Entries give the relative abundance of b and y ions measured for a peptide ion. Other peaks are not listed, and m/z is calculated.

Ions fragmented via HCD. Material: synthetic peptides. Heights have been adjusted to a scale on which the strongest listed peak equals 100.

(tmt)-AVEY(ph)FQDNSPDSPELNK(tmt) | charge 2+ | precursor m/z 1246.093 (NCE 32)
[
	301.207 (47) [b1]
	376.276 (62) [y1]
	400.276 (54) [b2]
	490.319 (47) [y2]
	529.318 (49) [b3]
	603.403 (35) [y3]
	732.445 (6) [y4]
	772.348 (32) [b4]
	829.498 (65) [y5]
	916.530 (100) [y6]
	919.416 (25) [b5]
	1031.557 (9) [y7]
	1047.475 (25) [b6]
	1128.610 (58) [y8]
	1162.502 (44) [b7]
	1215.642 (21) [y9]
	1276.545 (18) [b8]
	1329.685 (26) [y10]
	1363.577 (15) [b9]
	1444.712 (9) [y11]
	1572.770 (5) [y12]
	1575.657 (23) [b11]
	1662.689 (4) [b12]
	1719.839 (5) [y13]
]

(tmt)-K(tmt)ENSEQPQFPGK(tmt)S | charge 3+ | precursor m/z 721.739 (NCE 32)
[
	294.218 (2) [b1++]
	309.195 (13) [y4++]
	358.739 (4) [b2++]
	382.729 (5) [y5++]
	415.760 (4) [b3++]
	459.276 (6) [b4++]
	495.285 (6) [y7++]
	520.329 (11) [y3]
	523.798 (32) [b5++]
	587.428 (3) [b1]
	587.827 (69) [b6++]
	617.382 (100) [y4]
	636.353 (6) [b7++]
	700.383 (35) [b8++]
	764.450 (27) [y5]
	773.917 (11) [b9++]
	830.514 (2) [b3]
	892.509 (4) [y6]
	917.546 (2) [b4]
	989.562 (20) [y7]
	1046.588 (9) [b5]
	1117.620 (1) [y8]
	1174.647 (16) [b6]
	1399.758 (2) [b8]
]

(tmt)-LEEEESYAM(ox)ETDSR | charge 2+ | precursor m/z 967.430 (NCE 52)
[
	175.119 (38) [y1]
	262.151 (100) [y2]
	343.254 (22) [b1]
	377.178 (7) [y3]
	472.297 (18) [b2]
	478.226 (2) [y4]
	601.339 (12) [b3]
	607.268 (1) [y5]
	730.382 (9) [b4]
	859.425 (6) [b5]
	946.457 (3) [b6]
]

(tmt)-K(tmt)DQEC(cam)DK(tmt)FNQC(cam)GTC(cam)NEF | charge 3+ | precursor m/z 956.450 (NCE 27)
[
	166.086 (3) [y1]
	294.218 (5) [b1++]
	295.129 (3) [y2]
	351.731 (100) [b2++]
	409.172 (8) [y3]
	415.760 (5) [b3++]
	480.282 (10) [b4++]
	560.297 (5) [b5++]
	569.202 (13) [y4]
	587.428 (5) [b1]
	617.811 (80) [b6++]
	670.250 (3) [y5]
	702.455 (5) [b2]
	727.272 (3) [y6]
	796.440 (26) [b7++]
	869.974 (26) [b8++]
	887.302 (10) [y7]
	926.995 (44) [b9++]
	959.556 (5) [b4]
	991.024 (49) [b10++]
	1015.361 (5) [y8]
	1071.040 (18) [b11++]
	1099.551 (18) [b12++]
	1150.074 (21) [b13++]
	1230.090 (10) [b14++]
	1234.614 (5) [b6]
	1287.111 (8) [b15++]
]

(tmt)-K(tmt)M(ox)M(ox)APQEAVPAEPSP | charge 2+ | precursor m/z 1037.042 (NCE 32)
[
	116.071 (19) [y1]
	203.103 (26) [y2]
	300.155 (98) [y3]
	429.198 (8) [y4]
	500.235 (3) [y5]
	587.428 (9) [b1]
	597.288 (67) [y6]
	653.849 (21) [b7++]
	689.367 (78) [b8++]
	696.356 (5) [y7]
	734.464 (3) [b2]
	738.901 (100) [b9++]
	787.428 (2) [b10++]
	822.946 (10) [b11++]
	881.499 (2) [b3]
	887.468 (17) [b12++]
	952.536 (10) [b4]
	1177.647 (1) [b6]
	1306.690 (4) [b7]
	1377.727 (11) [b8]
	1476.796 (28) [b9]
	1773.928 (2) [b12]
]

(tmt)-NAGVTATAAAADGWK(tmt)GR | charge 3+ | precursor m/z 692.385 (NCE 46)
[
	175.119 (29) [y1]
	232.140 (14) [y2]
	295.203 (2) [y3++]
	344.213 (61) [b1]
	388.242 (3) [y4++]
	415.250 (38) [b2]
	416.753 (72) [y5++]
	472.272 (100) [b3]
	474.267 (5) [y6++]
	545.304 (2) [y8++]
	571.340 (89) [b4]
	580.822 (3) [y9++]
	589.398 (6) [y3]
	616.341 (3) [y10++]
	666.865 (2) [y11++]
	672.388 (51) [b5]
	702.383 (2) [y12++]
	743.425 (28) [b6]
	832.499 (59) [y5]
	844.473 (13) [b7]
	915.510 (8) [b8]
	947.526 (7) [y6]
	986.547 (6) [b9]
	1018.563 (8) [y7]
	1057.584 (3) [b10]
	1089.600 (9) [y8]
	1160.637 (7) [y9]
	1231.674 (7) [y10]
	1332.722 (4) [y11]
	1403.759 (2) [y12]
	1504.807 (4) [y13]
]

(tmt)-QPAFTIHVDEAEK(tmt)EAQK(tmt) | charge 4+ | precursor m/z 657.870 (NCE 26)
[
	358.229 (5) [b1]
	376.276 (5) [y1]
	504.334 (7) [y2]
	512.792 (71) [b7++]
	526.319 (5) [b3]
	531.340 (10) [y5++]
	562.327 (37) [b8++]
	575.371 (5) [y3]
	581.321 (59) [y11+++]
	595.861 (10) [y6++]
	619.016 (7) [y12+++]
	619.840 (17) [b9++]
	631.379 (17) [y7++]
	642.356 (12) [b13+++]
	652.698 (5) [y13+++]
	673.387 (5) [b4]
	684.361 (12) [b10++]
	685.370 (15) [b14+++]
	695.901 (20) [y8++]
	704.414 (5) [y4]
	709.049 (12) [b15+++]
	719.880 (5) [b11++]
	751.735 (5) [b16+++]
	753.414 (100) [y9++]
	757.751 (12) [y16+++]
	774.435 (17) [b5]
	784.401 (5) [b12++]
	802.948 (83) [y10++]
	871.478 (37) [y11++]
	887.519 (32) [b6]
]

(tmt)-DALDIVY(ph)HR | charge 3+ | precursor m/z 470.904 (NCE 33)
[
	156.593 (2) [y2++]
	175.119 (13) [y1]
	278.107 (8) [y3++]
	312.178 (11) [y2]
	327.642 (18) [y4++]
	345.197 (5) [b1]
	384.184 (8) [y5++]
	416.234 (27) [b2]
	441.697 (2) [y6++]
	529.318 (19) [b3]
	555.208 (60) [y3]
	644.345 (100) [b4]
	654.276 (53) [y4]
	757.429 (22) [b5]
	767.360 (8) [y5]
	856.498 (2) [b6]
	882.387 (6) [y6]
]